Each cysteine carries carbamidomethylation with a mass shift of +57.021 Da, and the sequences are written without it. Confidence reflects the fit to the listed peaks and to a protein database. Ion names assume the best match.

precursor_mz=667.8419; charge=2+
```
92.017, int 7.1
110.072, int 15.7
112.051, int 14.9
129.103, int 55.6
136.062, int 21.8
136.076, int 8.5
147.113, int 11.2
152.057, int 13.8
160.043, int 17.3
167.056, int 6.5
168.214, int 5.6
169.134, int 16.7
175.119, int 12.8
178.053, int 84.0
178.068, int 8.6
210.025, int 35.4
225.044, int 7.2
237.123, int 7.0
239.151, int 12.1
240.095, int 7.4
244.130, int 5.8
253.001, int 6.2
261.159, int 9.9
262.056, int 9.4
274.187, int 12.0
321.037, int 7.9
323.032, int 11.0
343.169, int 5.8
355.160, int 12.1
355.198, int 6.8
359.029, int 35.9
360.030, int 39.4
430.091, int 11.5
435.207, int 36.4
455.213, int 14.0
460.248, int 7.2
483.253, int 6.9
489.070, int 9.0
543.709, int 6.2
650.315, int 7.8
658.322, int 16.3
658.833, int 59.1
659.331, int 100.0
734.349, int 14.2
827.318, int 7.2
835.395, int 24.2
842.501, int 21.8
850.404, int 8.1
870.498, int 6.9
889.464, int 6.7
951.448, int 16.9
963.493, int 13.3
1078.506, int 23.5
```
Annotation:
175.119 → y1
274.187 → y2
734.349 → y6
835.395 → y7
963.493 → y8
239.151 → b2-H2O
355.160 → b3-NH3
483.253 → b4-NH3
658.833 → p-H2O^2+
659.331 → p-NH3^2+
Proposed peptides:
#1 QKDKTAEMEVR | 99%
Modified residues: none
Formula: C54H95N17O20S
Precursor mass error: +2.4 ppm
Matched intensity: 28%

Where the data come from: Derived from Staphylococcus aureus. Recorded for this sample: material: cytoplasmic proteins; method: label-free nanoLC-MS/MS. The protease used was trypsin.